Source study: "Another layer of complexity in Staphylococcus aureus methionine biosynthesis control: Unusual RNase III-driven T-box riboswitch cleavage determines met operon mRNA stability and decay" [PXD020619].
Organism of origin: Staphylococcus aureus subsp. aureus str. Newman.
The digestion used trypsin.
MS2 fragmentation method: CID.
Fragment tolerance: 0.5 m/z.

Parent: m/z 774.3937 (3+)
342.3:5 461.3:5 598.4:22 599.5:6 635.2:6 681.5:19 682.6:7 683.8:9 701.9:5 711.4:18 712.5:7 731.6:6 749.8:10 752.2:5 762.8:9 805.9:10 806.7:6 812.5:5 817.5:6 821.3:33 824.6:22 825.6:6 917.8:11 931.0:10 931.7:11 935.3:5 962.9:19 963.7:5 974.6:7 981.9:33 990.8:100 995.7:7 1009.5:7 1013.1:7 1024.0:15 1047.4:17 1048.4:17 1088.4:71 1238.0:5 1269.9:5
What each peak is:
- 342.3: b3+
- 461.3: y4+
- 598.4: y5+
- 599.5: y5+ M+1
- 681.5: b6+
- 682.6: b6+ M+1
- 683.8: b13-H2O++
- 711.4: y6+
- 712.5: y6+ M+1
- 749.8: b14++
- 805.9: b15++
- 821.3: y15++
- 824.6: y7+
- 825.6: y7+ M+1
- 931.0: b17++
- 990.8: y18++
- 1024.0: b19++
- 1047.4: y19++
- 1088.4: b20++
Best match: IDIPELPEDAGSFLIIHQGEQ
Assignment confidence: 99%
Close rivals: none in contention
Modified residues: none; Molecular formula: C104H161N25O35; Share of listed intensity explained: 68%; Bond coverage: 9 of 20; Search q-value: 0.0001